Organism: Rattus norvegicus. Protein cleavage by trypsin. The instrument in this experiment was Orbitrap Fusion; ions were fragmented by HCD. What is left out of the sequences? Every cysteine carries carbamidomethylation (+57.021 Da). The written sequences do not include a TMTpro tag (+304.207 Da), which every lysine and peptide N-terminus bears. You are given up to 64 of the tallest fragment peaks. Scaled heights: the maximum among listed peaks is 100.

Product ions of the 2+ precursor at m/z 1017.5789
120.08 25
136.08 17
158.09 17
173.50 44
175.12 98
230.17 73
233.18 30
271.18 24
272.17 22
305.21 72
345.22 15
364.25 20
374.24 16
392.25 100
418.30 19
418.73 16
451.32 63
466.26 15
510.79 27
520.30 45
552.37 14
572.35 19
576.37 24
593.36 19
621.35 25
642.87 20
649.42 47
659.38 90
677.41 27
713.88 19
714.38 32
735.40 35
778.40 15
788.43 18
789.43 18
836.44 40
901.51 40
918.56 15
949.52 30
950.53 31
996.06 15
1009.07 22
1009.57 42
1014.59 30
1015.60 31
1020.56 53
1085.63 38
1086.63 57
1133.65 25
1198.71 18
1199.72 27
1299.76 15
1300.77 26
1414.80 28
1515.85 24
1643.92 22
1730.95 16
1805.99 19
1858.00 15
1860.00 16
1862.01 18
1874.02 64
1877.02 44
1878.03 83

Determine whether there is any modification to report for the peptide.
Negative.

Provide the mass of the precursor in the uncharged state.
(m/z − 1.00728) × 2 = 2033.143 Da.

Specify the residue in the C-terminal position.
Arginine (R).

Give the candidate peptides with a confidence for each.
SQTNTLAIIESGGGILR (prob. 99%)

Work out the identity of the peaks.
392.25 -> b1, 175.12 -> y1, 659.38 -> y7, 305.21 -> cleaved tag, 1020.56 -> b7, 520.30 -> b2, 1009.57 -> precursor-NH3^2 M+1, 901.51 -> y9, 836.44 -> b5, 1085.63 -> y11, 735.40 -> b4, 1015.60 -> y10 M+1, 950.53 -> b6 M+1, 1014.59 -> y10, 949.52 -> b6, 621.35 -> b3, 1133.65 -> b8, 271.18 -> y2-NH3, 1009.07 -> precursor-NH3^2, 364.25 -> a1, 572.35 -> y6, 593.36 -> a3, 789.43 -> y8 M+1, 788.43 -> y8, 1198.71 -> y12, 158.09 -> y1-NH3, 1299.76 -> y13